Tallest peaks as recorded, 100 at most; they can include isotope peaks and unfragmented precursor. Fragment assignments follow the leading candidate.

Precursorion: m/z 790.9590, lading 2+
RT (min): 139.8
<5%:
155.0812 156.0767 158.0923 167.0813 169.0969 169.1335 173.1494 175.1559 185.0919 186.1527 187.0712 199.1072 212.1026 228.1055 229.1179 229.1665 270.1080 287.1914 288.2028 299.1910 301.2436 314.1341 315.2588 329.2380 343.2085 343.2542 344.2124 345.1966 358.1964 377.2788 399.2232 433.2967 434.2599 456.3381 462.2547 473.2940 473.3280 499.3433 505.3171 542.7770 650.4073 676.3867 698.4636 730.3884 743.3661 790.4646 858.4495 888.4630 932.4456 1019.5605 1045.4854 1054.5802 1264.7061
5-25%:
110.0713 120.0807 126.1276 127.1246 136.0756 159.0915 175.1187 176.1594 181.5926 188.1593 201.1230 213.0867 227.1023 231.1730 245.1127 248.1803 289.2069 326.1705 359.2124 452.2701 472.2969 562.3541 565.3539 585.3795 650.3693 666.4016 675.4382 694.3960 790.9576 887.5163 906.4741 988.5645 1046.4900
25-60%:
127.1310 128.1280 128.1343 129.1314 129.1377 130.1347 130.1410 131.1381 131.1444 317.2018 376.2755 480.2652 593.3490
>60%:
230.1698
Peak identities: 376.2755 y1; 562.3541 y2; 675.4382 y3; 887.5163 y5; 988.5645 y6; 1264.7061 y8; 317.2018 b1; 480.2652 b2; 593.3490 b3; 694.3960 b4; 906.4741 b6; 1019.5605 b7; 462.2547 b2-H2O; 676.3867 b4-H2O; 888.4630 b6-H2O; 289.2069 a1; 452.2701 a2; 565.3539 a3; 666.4016 a4; 790.9576 prec++; 185.0919 internal PD-CO; 199.1072 internal TP; 201.1230 internal DL-CO; 213.0867 internal PD; 229.1179 internal DL; 314.1341 internal TPD; 326.1705 internal PDL; 136.0756 immonium Y; 159.0915 immonium W; 230.1698 intact tag; 126.1276 reporter ion; 127.1246 reporter ion; 127.1310 reporter ion; 128.1280 reporter ion; 128.1343 reporter ion; 129.1314 reporter ion; 129.1377 reporter ion; 130.1347 reporter ion; 130.1410 reporter ion; 131.1381 reporter ion; 131.1444 reporter ion; 231.1730 intact tag isotope; 377.2788 y1 isotope
Proposed peptides:
1) [TMT6plex]-SYLTPDLWK[TMT6plex] (very high)
Explained intensity: 78%
Bonds covered: 7 of 8
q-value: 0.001
Measured neutral mass: 1579.903 Da
Peptide ends: one end was not made by the enzyme
Residues the ladder does not order: P5-D6

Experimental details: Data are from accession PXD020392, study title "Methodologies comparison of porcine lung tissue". Species: Sus scrofa domesticus. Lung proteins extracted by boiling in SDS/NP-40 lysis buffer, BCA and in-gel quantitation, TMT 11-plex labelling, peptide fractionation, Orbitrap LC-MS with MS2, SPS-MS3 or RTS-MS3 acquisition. Recorded for this sample: material: lung tissue; tmt mix: control and hydrogen sulfide inhalation lung samples; fraction: fraction 4. The digest was prepared with trypsin. Peptides were fragmented with HCD and the spectra were recorded on Orbitrap Fusion Lumos.